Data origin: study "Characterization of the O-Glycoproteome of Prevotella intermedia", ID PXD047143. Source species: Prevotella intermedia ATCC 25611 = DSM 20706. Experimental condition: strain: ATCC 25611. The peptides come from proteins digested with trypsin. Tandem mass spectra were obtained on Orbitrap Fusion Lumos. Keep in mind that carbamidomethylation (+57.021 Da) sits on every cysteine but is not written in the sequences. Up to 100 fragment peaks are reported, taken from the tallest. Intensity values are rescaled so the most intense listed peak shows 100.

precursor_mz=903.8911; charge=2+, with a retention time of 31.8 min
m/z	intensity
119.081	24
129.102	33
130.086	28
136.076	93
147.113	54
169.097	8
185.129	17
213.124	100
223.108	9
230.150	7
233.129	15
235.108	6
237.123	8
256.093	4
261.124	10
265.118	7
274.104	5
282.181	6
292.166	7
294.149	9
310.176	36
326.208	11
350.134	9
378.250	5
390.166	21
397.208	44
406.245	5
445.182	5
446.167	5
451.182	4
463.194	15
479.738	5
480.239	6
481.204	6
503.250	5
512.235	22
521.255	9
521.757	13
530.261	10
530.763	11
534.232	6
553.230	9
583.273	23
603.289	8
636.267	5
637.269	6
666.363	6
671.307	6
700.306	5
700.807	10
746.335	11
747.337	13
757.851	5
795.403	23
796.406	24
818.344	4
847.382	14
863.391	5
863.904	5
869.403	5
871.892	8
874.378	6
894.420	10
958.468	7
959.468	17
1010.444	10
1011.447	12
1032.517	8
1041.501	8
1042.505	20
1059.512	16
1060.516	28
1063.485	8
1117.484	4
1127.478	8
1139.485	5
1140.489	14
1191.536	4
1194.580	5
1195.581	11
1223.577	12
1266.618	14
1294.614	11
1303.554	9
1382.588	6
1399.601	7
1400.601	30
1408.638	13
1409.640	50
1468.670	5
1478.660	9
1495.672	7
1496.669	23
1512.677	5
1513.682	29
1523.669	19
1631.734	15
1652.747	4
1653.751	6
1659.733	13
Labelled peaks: 129.102 y1-H2O+, 130.086 y1-NH3+, 147.113 y1+, 230.150 y2-CH4SO+, 294.149 y2+, 463.194 b5-H2O+, 481.204 b5+, 534.232 b6-H2O+, 553.230 y4-NH3+, 671.307 y5+, 869.403 y7-CH4SO+, 871.892 parent-CH4SO++, 874.378 b9+, 1063.485 y9-CH4SO+, 1127.478 y9+, 1191.536 y10-CH4SO+, 1631.734 y15-CH4SO+
Peptide candidates:
#1 [-17.0265]-QNGPTAQGHFDTFEM[+15.9949]K: 90%
Explained intensity: 16%
Cleavages seen: 6 of 15
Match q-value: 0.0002
Precursor neutral mass: 1805.768 Da
Order taken from the database: Q1-T5, A6-Q7, G8-H9, F10-D11, T12-E14